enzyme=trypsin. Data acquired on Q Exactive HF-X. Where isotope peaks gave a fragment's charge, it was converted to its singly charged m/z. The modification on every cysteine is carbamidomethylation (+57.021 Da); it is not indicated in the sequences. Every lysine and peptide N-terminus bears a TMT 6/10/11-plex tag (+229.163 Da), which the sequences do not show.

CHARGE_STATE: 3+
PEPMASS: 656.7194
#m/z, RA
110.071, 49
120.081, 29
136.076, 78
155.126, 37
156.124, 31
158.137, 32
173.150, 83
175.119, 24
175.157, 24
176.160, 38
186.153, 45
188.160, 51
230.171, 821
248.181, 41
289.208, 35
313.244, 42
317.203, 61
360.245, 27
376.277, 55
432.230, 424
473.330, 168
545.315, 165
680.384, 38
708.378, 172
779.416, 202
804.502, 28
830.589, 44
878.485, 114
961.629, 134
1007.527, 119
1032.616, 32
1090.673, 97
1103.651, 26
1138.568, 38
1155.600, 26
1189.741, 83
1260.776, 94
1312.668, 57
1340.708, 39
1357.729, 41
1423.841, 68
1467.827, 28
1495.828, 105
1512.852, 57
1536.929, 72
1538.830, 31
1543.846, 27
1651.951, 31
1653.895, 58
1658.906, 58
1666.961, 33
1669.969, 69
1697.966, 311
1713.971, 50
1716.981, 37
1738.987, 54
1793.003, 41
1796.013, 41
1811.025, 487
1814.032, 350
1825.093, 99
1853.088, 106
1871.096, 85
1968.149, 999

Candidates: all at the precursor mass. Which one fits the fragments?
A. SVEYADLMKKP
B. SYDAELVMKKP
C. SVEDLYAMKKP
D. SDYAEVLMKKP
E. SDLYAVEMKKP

Choose E, SDLYAVEMKKP. Match counts for b and y ions: 15 for A, 9 for B, 11 for C, 11 for D and 19 for E.

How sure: firm, 99%
Fragment assignments:
1968.15 → prec
230.17 → cleaved tag
432.23 → b2
779.42 → b5
708.38 → b4
473.33 → y2
545.32 → b3
961.63 → y4
1007.53 → b7
878.49 → b6
1853.09 → b10
1495.83 → b9
1825.09 → a10
1090.67 → y5
1260.78 → y7
1189.74 → y6
136.08 → Imm-Y
1536.93 → y9
1423.84 → y8
317.20 → b1
830.59 → y3
1138.57 → b8
680.38 → a4
289.21 → a1
1651.95 → y10
1467.83 → a9